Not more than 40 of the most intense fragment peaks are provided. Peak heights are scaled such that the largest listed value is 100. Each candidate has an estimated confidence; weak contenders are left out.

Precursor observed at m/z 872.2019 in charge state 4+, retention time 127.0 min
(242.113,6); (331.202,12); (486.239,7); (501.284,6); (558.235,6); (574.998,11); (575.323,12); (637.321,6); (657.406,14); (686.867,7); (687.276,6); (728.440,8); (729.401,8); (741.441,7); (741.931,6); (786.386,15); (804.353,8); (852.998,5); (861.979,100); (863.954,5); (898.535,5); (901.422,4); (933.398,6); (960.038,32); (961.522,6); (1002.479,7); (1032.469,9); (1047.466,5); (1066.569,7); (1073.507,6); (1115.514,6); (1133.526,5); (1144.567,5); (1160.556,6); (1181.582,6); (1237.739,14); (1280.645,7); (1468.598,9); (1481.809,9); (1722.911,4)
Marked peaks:
- 331.202: y3+
- 657.406: y6+
- 728.440: y7+
- 898.535: y9+
- 1237.739: y12+
- 1481.809: y14+
- 741.441: y14++
- 1722.911: y17+
- 861.979: y17++
- 574.998: y17+++
- 960.038: y19++
- 804.353: b7+
- 933.398: b8+
- 1032.469: b9+
- 1133.526: b10+
- 1468.598: b13+
- 558.235: b5-H2O+
- 687.276: b6-H2O+
- 1115.514: b10-H2O+
- 242.113: int PGS
- 486.239: int PGSPF
Putative IDs:
1. EEGPYEVEVTYDGVPVPGSPFPLEAVAPTKPSK (confidence 90%)
PTMs: none | Elemental formula: C160H241N35O52 | Matched intensity: 69% | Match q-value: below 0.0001 | From protein: Filamin-A (FLNA, P21333) | Protein positions: 1037-1069 | Organism: Homo sapiens | Order not shown by the fragments: E1-V7, Y11-G13, P15-V16, P17-S19, P20-F21, P22-E24, A25-V26, P28-K30, P31-K33

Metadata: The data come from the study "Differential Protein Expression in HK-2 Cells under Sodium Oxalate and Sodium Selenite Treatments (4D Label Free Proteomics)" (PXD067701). Sample source (organism): Homo sapiens. Conditions of this sample: strain: HK-2; material: cells; treatment: sodium oxalate. The protease used was trypsin. Measured on Q Exactive (HCD).